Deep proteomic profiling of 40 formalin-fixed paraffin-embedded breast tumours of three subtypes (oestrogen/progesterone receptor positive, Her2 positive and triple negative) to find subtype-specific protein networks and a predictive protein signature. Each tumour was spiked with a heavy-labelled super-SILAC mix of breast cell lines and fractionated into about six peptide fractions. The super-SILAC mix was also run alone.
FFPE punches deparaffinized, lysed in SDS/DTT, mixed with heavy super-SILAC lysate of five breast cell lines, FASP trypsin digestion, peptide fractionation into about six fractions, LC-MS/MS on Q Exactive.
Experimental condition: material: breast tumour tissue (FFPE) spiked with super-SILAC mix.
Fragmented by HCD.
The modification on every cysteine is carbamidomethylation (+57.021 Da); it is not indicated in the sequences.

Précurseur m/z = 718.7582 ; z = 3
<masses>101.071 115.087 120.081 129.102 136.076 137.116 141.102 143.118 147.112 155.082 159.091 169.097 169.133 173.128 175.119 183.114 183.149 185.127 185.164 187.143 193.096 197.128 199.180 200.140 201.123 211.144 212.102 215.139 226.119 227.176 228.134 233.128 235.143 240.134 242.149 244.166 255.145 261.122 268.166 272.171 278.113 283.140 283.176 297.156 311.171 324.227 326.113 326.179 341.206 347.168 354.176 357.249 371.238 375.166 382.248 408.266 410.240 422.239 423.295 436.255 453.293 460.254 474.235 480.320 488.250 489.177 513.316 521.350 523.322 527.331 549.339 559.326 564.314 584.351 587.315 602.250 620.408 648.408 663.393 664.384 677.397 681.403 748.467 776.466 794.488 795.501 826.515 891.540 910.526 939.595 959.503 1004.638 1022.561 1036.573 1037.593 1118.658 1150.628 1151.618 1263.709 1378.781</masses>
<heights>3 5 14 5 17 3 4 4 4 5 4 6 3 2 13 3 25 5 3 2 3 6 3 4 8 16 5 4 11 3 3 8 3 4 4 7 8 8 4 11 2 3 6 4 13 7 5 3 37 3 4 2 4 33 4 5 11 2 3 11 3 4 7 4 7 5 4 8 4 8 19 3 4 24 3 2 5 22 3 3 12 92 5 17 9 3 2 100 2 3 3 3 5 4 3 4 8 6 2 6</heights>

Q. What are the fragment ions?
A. 175.119 (y1); 272.171 (y2); 371.238 (y3); 527.331 (y5); 584.351 (y6); 681.403 (y7); 341.206 (y7++); 794.488 (y8); 891.540 (y9); 1118.658 (y11); 1378.781 (y13); 226.119 (b3); 297.156 (b4); 354.176 (b5); 564.314 (b7); 677.397 (b8); 776.466 (b9); 1036.573 (b11); 1150.628 (b12); 1263.709 (b13); 255.145 (y2-NH3); 101.071 (a2); 748.467 (a9); 141.102 (internal AP-CO); 155.082 (internal GP); 169.097 (internal AP); 169.133 (internal VP-CO); 183.149 (internal PL-CO); 197.128 (internal VP); 199.180 (internal LI-CO); 200.140 (internal NL-CO); 211.144 (internal PL); 212.102 (internal PGG); 227.176 (internal LI); 228.134 (internal NL); 233.128 (internal PY-CO); 240.134 (internal APA); 261.122 (internal PY); 268.166 (internal GPL); 278.113 (internal YN); 311.171 (internal PGGV); 324.227 (internal PLI); 375.166 (internal PYN); 410.240 (internal PGGVV); 422.239 (internal PLPGG); 423.295 (internal PLIV); 436.255 (internal PAGPL); 474.235 (internal VPYN); 488.250 (internal PYNL); 549.339 (internal PAGPLI); 136.076 (immonium Y)

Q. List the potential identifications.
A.
  GAPAGPLIVPYNLPLPGGVVPR (secure, 99%)

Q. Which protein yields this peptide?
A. Galectin-3 (LGALS3, P17931), residues 108 to 129.

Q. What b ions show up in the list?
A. b3, b4, b5, b7, b8, b9, b11, b12 and b13.